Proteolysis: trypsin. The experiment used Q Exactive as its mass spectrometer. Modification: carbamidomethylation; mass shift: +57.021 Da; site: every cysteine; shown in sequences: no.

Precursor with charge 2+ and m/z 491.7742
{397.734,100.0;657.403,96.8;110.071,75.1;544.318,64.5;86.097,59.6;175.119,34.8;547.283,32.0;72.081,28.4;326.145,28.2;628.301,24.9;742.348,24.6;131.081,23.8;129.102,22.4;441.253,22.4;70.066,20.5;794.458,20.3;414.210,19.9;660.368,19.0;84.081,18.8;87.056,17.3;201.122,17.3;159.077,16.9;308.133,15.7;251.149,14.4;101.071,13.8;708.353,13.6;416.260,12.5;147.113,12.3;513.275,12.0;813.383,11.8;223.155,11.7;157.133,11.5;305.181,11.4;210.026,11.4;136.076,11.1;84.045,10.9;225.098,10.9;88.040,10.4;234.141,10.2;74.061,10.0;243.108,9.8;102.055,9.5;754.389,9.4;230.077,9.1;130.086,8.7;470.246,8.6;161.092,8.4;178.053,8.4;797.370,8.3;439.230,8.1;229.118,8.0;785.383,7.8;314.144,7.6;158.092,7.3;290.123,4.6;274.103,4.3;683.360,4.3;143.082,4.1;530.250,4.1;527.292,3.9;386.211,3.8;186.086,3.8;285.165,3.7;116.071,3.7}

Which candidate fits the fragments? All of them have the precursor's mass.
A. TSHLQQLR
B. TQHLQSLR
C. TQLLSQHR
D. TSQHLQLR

A. Matched b and y ions by option: 9 for A, 2 for B, 2 for C and 5 for D.

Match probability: 99%
Ions assigned: 397.734 -> y6(2+) | 657.403 -> y5 | 110.071 -> imm H | 544.318 -> y4 | 86.097 -> imm L/I | 175.119 -> y1 | 326.145 -> b3 | 441.253 -> y7(2+) | 794.458 -> y6 | 308.133 -> b3-H2O | 251.149 -> internal-HL | 101.071 -> imm Q | 416.260 -> y3 | 223.155 -> internal-HL-CO | 84.045 -> imm Q-NH3 | 225.098 -> internal-SH | 74.061 -> a1 | 161.092 -> a2 | 439.230 -> b4 | 158.092 -> y1-NH3 | 527.292 -> y4-NH3